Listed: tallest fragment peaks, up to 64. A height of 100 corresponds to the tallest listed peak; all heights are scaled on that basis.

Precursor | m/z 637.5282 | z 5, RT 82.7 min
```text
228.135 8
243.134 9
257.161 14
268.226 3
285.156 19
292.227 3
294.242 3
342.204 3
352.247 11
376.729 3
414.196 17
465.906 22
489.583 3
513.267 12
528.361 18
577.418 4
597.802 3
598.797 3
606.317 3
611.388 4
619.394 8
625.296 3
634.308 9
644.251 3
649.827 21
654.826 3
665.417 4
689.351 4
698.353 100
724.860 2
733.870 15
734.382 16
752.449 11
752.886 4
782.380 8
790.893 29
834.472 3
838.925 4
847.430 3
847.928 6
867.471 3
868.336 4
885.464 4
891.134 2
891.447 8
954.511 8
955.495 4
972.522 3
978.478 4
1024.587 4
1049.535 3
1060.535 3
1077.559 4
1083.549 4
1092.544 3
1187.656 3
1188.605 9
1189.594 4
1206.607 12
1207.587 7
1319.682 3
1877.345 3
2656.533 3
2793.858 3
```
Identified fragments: 228.135 (int. LN); 243.134 (int. IE); 257.161 (a_3); 285.156 (b_3); 342.204 (int. IEV); 376.729 (y_6^2); 414.196 (b_4); 465.906 (y_12^3); 489.583 (y_13^3); 513.267 (b_5); 528.361 (y_4); 597.802 (y_10-NH3^2); 606.317 (y_10^2); 644.251 (int. PSQESD); 649.827 (y_11^2); 665.417 (y_5); 689.351 (y_12-H2O^2); 698.353 (y_12^2); 724.860 (y_13-H2O^2); 733.870 (y_13^2); 752.449 (y_6); 782.380 (y_14-NH3^2); 790.893 (y_14^2); 838.925 (y_15-NH3^2); 847.430 (y_15^2); 847.928 (y_15^2 iso1); 867.471 (y_7); 891.134 (y_23^3); 954.511 (y_8); 978.478 (b_18-NH3^2); 1024.587 (b_9); 1083.549 (y_9); 1187.656 (b_10); 1207.587 (b_22-H2O^2)
Proposed peptide: (+43.01)-GAIEVLIREYSSELNAPSQESDSHPRKK
Estimated probability: 99%
Formula: C135H219N41O48 | Calculated mass: 3182.5956 Da | Intensity explained: 72%

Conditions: The biological source of the sample is Homo sapiens. Recorded for this sample: strain: U2OS; treatment: hydroxyurea; time: 2 h; extract: His10-SUMO-2 conjugate purification (denaturing). The protein sample was treated with trypsin for digestion. The fragments were produced by HCD.